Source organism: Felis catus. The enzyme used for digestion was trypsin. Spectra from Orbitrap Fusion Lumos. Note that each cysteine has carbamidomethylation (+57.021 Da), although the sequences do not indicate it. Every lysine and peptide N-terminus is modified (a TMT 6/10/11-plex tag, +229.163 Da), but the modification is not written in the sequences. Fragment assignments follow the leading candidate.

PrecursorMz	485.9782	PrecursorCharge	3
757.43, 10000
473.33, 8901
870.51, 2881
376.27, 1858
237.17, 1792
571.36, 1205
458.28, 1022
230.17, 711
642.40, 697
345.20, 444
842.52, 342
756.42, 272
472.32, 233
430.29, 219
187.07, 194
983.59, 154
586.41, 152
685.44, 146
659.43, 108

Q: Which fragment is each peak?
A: 187.07 internal AD; 230.17 cleaved tag; 237.17 y2^2+; 345.20 b1; 376.27 y1; 430.29 a2; 458.28 b2; 473.33 y2; 571.36 b3; 586.41 y3; 642.40 b4; 757.43 b5; 842.52 a6; 870.51 b6; 983.59 b7

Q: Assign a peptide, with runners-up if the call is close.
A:
1. DILADLIPK | 99%

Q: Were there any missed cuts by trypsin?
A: There are none.

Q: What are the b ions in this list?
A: b1, b2, b3, b4, b5, b6 and b7.

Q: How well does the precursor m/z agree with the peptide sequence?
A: The mass error is +0.9 ppm, as the calculated m/z is 485.9777.